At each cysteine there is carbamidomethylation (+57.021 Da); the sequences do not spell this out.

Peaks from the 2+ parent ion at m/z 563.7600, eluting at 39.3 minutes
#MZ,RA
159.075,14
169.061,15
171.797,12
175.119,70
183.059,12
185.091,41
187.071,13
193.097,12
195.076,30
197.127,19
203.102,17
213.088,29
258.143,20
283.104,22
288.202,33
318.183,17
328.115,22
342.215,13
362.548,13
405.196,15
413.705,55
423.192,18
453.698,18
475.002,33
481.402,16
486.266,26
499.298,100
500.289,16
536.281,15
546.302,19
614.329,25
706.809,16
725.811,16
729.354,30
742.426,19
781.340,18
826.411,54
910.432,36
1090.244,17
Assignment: EGNPDDPINR
Match confidence: 0.99
Modifications: none
Matched intensity: 51%
Bond coverage: 6 of 9
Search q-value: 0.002
Protein: Formate dehydrogenase alpha subunit (fdoG, O67146)
Precursor neutral mass: 1125.505 Da
What each peak is: 175.119 [y1 +R]; 499.298 [y4 +PIN]; 614.329 [y5 +D]; 729.354 [y6 +D]; 826.411 [y7 +P]; 413.705 [y7^2]; 187.071 [b2 +EG]; 405.196 [y7-NH3^2]; 169.061 [b2-H2O]; 283.104 [b3-H2O]; 159.075 [a2]; 185.091 [int. PD-CO]; 213.088 [int. PD]; 328.115 [int. PDD]

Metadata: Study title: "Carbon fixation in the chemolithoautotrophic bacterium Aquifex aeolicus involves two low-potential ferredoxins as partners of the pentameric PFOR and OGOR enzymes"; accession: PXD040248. The sample is from Aquifex aeolicus. Recorded for this sample: strain: VF5; material: cells; medium: SME mineral medium with thiosulfate under H2/CO2; time: late exponential phase; extract: total protein extract (5% SDS), S-Trap digestion. Proteins were subjected to digestion with trypsin. Fragmentation: HCD; instrument: Q Exactive.